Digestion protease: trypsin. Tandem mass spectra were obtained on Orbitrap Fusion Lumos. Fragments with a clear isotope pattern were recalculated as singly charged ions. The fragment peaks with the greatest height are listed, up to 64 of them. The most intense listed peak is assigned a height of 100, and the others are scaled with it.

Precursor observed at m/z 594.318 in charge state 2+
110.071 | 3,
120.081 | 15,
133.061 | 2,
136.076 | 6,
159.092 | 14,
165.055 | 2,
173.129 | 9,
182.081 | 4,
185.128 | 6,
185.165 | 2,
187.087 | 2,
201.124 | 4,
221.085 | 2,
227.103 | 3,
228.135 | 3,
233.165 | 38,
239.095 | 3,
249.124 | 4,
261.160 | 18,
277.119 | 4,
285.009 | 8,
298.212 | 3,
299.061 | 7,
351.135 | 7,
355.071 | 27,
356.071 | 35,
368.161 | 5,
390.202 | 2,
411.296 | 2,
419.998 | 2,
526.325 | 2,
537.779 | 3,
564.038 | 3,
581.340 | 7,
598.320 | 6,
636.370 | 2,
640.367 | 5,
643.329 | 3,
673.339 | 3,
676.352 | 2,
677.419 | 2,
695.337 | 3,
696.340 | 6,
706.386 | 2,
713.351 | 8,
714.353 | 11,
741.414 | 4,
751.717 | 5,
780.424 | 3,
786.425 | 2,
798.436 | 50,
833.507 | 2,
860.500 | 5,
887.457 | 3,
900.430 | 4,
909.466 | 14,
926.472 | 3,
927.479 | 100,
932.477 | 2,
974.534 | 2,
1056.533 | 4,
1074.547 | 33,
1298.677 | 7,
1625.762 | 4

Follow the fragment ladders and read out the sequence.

The neutral mass is 1186.621 Da for the 2+ precursor at m/z 594.318.

Beginning at water plus a proton (19.018), read the y ions from the C-terminus:
y1 185.128: +166.110 = R(+10.01)
y2 298.212: +113.084 = L/I
y3 411.296: +113.084 = L/I
y4 526.325: +115.029 = D
y5 640.367: +114.042 = N
y6 741.414: +101.047 = T
y7 798.436: +57.022 = G
y8 927.479: +129.043 = E
y9 1074.547: +147.068 = F
Whole peptide (MH+) minus the last y ion: 113.08 = L/I

b series, reading in from the N-terminus, initial value a proton (1.007):
b2 261.160: +260.153 = a gap that may be F + L/I (this step gives no order)
b3 390.202: +129.042 = E

The peptide comes out as IFEGTNDILR(+10), calculated mass 1186.622 Da. Note that the steps do not separate L from I.

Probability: 99%
What each peak is:
* 927.48 = y8
* 798.44 = y7
* 233.17 = a2
* 1074.55 = y9
* 261.16 = b2
* 120.08 = immonium F
* 909.47 = y8-H2O
* 185.13 = y1
* 640.37 = y5
* 1056.53 = y9-H2O
* 277.12 = int(FE)
* 249.12 = int(FE-CO)
* 741.41 = y6
* 537.78 = y9++
* 298.21 = y2
* 780.42 = y7-H2O
* 390.20 = b3
* 526.33 = y4
* 411.30 = y3